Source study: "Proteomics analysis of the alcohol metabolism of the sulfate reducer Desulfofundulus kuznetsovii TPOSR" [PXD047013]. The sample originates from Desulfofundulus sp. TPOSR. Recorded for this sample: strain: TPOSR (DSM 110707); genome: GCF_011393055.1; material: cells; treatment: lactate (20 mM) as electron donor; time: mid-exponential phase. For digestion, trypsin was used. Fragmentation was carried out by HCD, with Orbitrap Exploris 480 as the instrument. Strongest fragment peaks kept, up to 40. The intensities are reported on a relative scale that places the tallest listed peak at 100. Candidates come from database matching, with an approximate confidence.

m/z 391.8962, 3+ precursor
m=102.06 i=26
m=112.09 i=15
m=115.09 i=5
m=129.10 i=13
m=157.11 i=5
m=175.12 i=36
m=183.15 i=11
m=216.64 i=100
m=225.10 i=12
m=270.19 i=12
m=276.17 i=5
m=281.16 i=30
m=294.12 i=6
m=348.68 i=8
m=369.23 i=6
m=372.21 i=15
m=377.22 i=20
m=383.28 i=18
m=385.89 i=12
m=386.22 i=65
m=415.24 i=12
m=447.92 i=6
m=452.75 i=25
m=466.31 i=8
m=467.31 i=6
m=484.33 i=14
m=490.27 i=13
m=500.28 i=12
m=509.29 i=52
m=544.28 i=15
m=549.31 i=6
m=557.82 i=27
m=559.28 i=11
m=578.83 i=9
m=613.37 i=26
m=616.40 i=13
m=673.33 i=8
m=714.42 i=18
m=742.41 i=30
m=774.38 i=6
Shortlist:
- RIITEETRR (confidence 99%)
PTMs: none
Chemical formula: C48H88N18O16
Precursor error: +3.6 ppm
Cleavages seen: 7 of 8
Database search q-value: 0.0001
Protein match: Ketol-acid reductoisomerase (NADP(+)) (ilvC, A0A1M6E5V0)
Location: 265-273
Measured neutral mass: 1172.667 Da
Peak identities: 102.06 -> imm. E; 112.09 -> imm. R-NH3; 157.11 -> y1-H2O; 175.12 -> y1; 216.64 -> y3++; 270.19 -> b2; 281.16 -> y4++; 383.28 -> b3; 385.89 -> p-H2O+++; 386.22 -> p-NH3+++; 415.24 -> y3-NH3; 452.75 -> y7++; 466.31 -> b4-H2O; 484.33 -> b4; 500.28 -> b8++; 509.29 -> y8++; 544.28 -> y4-NH3; 613.37 -> b5; 673.33 -> y5-NH3; 714.42 -> a6; 742.41 -> b6; 774.38 -> y6-NH3